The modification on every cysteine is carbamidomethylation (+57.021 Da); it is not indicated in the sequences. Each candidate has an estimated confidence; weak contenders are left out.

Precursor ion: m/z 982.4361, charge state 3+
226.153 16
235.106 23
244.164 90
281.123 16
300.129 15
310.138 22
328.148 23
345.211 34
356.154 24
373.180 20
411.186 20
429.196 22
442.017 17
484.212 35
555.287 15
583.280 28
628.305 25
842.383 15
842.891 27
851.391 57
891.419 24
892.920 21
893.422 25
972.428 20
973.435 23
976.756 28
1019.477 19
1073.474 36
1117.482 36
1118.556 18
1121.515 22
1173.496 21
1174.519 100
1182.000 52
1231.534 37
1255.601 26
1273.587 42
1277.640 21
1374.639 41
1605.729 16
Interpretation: SPNGQVESCSDSAGQWHVQGETCVTPK
Estimated probability: 90%
Elemental formula: C120H185N37O46S2; Precursor error: +5.1 ppm; Explained intensity: 50%; Order taken from the database: S1-G4, S8-D11, S12-W16, H17-V18, G20-V24, P26-K27
Labelled peaks: y2-H2O+ at 226.153, y2+ at 244.164, b3-H2O+ at 281.123, internal NGQ at 300.129, y3+ at 345.211, b4+ at 356.154, b5+ at 484.212, a6+ at 555.287, b6+ at 583.280, y11++ at 628.305, y8+ at 891.419, y16++ at 892.920, y16++ isotope at 893.422, precursor-NH3+++ at 976.756, y9+ at 1019.477, y20++ at 1117.482, y21-NH3++ at 1173.496, y21++ at 1182.000, y22++ at 1231.534, y11+ at 1255.601

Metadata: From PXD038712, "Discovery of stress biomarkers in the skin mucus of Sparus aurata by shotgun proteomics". The sample was obtained from Sparus aurata. Sample conditions: material: skin mucus; treatment: hypoxia. Protease: trypsin. Mass spectrometer: Q Exactive.